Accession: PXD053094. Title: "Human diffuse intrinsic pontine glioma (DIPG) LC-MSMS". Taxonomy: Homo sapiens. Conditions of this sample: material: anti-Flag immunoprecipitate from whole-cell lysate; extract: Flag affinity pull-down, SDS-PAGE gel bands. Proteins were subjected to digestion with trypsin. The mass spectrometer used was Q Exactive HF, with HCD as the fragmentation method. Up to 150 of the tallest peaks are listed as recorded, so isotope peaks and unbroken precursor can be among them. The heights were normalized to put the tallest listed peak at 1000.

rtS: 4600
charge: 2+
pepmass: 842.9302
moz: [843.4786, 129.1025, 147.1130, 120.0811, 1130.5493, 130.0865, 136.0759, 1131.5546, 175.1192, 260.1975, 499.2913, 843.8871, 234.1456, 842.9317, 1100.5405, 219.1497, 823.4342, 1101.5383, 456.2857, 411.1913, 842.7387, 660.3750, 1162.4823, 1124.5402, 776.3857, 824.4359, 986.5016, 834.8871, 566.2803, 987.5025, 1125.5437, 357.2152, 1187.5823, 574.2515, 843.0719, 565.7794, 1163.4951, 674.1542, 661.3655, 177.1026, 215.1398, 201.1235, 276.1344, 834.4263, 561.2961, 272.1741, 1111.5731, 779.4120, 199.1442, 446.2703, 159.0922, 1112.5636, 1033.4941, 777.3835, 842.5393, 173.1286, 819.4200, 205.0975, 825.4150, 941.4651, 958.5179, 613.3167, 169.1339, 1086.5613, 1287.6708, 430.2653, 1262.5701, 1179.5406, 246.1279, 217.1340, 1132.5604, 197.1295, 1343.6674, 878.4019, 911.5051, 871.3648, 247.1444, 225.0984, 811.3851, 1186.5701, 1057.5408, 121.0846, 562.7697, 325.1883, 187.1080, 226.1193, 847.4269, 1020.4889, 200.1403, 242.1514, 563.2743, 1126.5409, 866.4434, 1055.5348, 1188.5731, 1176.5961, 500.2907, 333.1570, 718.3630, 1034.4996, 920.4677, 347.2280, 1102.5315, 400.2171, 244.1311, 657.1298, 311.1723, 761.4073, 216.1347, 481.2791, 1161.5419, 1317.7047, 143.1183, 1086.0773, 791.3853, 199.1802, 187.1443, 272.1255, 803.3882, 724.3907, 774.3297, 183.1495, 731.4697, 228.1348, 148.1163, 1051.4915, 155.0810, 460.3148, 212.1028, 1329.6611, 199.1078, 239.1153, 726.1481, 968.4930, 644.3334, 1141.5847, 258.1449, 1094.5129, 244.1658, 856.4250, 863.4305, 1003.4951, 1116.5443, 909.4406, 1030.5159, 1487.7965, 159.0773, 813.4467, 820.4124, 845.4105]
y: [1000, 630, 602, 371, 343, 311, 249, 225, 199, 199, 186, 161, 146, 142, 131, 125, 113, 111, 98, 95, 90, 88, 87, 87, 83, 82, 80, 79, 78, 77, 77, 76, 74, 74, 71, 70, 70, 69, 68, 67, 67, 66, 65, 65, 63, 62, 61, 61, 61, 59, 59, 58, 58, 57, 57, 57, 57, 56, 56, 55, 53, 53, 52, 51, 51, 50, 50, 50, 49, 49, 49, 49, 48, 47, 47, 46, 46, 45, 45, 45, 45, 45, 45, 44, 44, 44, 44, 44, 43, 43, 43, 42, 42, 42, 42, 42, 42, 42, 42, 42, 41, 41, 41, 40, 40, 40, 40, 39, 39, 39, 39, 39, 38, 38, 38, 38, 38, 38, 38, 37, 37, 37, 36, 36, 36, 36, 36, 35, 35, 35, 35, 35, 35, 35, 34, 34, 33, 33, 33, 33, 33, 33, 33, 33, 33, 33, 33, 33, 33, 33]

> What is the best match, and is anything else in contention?
DGVKVPTTLAEYC[Trioxidation]IK, high, 90%

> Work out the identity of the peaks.
147.1130 = y1, 260.1975 = y2, 411.1913 = y3, 574.2515 = y4, 774.3297 = y6, 1186.5701 = y10, 272.1255 = b3, 400.2171 = b4, 499.2913 = b5, 911.5051 = b9, 129.1025 = y1-H2O, 130.0865 = y1-NH3, 481.2791 = b5-H2O, 244.1311 = a3, 834.4263 = precursor-NH3²⁺, 842.9317 = precursor²⁺, 613.3167 = internal PTTLAE, 136.0759 = imm. Y, 148.1163 = y1 iso1, 500.2907 = b5 iso1

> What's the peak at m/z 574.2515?
The ion y4 accounts for m/z 574.2515: the last 4 residues (YCIK), charge 1+.

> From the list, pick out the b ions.
b3, b4, b5 and b9.